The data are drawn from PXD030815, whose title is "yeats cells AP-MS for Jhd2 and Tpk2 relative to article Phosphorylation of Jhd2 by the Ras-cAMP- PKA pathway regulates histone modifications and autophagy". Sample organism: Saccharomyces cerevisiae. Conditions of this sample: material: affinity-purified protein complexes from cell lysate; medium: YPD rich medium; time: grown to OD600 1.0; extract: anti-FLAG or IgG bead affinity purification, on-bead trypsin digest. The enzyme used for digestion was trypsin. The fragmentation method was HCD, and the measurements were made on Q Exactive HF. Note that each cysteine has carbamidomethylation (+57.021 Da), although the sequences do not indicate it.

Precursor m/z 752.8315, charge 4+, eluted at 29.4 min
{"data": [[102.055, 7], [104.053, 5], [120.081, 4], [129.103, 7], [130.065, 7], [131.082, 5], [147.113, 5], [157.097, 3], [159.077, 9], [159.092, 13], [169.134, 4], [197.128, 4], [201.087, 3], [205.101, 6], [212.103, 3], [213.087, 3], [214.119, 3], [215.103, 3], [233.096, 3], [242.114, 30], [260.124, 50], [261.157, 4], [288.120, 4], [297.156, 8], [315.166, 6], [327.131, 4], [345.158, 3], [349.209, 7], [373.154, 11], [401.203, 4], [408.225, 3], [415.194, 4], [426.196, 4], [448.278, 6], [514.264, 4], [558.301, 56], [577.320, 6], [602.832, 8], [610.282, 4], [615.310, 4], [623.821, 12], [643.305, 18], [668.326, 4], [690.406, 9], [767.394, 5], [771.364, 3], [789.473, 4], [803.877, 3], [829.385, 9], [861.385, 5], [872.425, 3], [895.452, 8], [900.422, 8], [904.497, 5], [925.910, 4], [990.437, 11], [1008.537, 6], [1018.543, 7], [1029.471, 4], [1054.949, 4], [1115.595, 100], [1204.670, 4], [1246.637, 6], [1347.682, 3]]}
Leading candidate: REEVEWAEEEDEQDREPEISDFNK
Match confidence: almost certain
Close rivals: none
Modifications: none; Bond coverage: 13 of 23; From protein: RNA polymerase-associated protein RTF1 (RTF1, P53064); Residues: 223-246; Protein's organism: Saccharomyces cerevisiae
Interpreted peaks: 643.305 is b5, 159.092 is imm. W, 990.437 is y16(2+), 829.385 is b6, 900.422 is b7, 129.103 is y1-H2O, 102.055 is imm. E, 861.385 is y14(2+), 147.113 is y1, 131.082 is y2(2+), 1029.471 is b8, 925.910 is y15(2+), 610.282 is y5, 415.194 is b3, 514.264 is b4, 261.157 is y2, 120.081 is imm. F, 615.310 is a5, 1054.949 is y17(2+), 408.225 is y3, 872.425 is a7, 803.877 is y13(2+)